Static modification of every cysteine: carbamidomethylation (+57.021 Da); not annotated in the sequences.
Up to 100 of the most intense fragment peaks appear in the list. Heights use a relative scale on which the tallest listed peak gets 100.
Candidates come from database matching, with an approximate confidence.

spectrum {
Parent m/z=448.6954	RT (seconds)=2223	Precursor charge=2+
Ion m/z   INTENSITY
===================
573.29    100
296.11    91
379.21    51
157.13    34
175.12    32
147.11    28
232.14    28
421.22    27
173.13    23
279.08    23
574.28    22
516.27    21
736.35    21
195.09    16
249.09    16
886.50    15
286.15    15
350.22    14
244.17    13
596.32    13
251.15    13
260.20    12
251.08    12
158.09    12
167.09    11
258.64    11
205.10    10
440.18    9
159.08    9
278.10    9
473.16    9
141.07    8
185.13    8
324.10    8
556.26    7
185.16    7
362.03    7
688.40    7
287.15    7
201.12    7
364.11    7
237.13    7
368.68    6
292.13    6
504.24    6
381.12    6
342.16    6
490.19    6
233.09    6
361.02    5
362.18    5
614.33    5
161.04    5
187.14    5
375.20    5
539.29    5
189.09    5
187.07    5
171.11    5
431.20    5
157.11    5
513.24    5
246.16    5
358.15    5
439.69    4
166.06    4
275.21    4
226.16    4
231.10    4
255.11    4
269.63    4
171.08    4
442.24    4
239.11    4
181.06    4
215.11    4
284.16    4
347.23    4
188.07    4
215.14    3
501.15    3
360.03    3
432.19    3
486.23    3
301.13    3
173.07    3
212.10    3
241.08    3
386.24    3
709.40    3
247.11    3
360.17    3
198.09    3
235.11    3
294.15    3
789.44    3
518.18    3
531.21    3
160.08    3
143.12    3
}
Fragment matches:
y(1)-H2O+	157.11
y(1)-NH3+	158.09
internal GH-CO	167.09
y(1)+	175.12
internal GH	195.09
internal FG	205.10
y(2)-NH3+	215.11
y(2)+	232.14
y(4)++	258.64
y(5)++	287.15
a(2)+	296.11
b(2)+	324.10
internal GHF	342.16
internal YGH	358.15
y(6)-NH3++	360.17
y(3)-NH3+	362.18
y(6)++	368.68
y(3)+	379.21
b(3)+	381.12
p-H2O++	439.69
p-NH3++	440.18
a(4)+	490.19
y(4)+	516.27
b(4)+	518.18
y(5)-NH3+	556.26
y(5)+	573.29
y(6)+	736.35
Suggested sequence: CYGHFGR, 0.99
Mods: only the fixed ones
Calculated mass: 895.3759 Da
Explained intensity: 47%
Source protein: S-adenosylmethionine synthase isoform type-1 (Mat1a, P13444)
Protein positions: 378-384
Taxon: Rattus norvegicus
Specificity: one end was not made by the enzyme

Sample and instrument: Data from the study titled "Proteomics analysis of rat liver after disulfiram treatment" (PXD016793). This sample is of Rattus norvegicus origin. Sample conditions: strain: Sprague-Dawley; material: liver; treatment: disulfiram; dose: 100 mg/kg body weight; medium: standard diet; time: 12 weeks. Proteins were cut into peptides with trypsin. Data were collected with HCD fragmentation on Q Exactive.